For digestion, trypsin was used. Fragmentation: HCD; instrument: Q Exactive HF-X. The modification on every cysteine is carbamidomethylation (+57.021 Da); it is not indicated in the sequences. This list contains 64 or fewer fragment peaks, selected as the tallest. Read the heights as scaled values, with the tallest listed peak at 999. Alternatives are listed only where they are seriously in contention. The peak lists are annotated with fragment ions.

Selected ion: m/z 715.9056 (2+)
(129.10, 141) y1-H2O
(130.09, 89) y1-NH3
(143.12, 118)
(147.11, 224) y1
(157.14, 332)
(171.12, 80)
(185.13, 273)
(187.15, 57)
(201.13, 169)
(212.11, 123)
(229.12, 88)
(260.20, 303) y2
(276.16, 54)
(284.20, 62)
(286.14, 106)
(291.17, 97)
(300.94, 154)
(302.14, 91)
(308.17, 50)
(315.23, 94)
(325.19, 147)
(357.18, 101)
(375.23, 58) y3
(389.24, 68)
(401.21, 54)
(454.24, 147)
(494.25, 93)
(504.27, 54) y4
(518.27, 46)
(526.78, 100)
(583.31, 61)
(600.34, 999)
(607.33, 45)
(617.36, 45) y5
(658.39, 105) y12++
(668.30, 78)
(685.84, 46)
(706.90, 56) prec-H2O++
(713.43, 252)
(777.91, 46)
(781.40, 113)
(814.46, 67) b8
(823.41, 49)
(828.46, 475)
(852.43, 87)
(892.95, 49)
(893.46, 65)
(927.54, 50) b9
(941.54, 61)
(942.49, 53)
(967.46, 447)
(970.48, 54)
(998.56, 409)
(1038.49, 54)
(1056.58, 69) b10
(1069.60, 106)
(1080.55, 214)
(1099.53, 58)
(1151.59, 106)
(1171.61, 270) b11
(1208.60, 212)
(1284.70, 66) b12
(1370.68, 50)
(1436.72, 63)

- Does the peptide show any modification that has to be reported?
  The answer is no.

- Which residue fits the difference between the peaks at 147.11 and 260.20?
  Measured gap 113.09 versus residue mass 113.08: a match to leucine or isoleucine (L/I).

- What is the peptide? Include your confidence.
  DRTGLASILEDLK [firm, 99%]

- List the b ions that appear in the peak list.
  b8, b9, b10, b11 and b12.

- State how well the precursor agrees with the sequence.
  The m/z should be 715.8961 in theory, so the error is +13.3 ppm.

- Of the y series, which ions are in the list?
  y1, y2, y3, y4, y5 and y12.

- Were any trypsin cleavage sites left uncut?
  1; cleavage was missed after R2.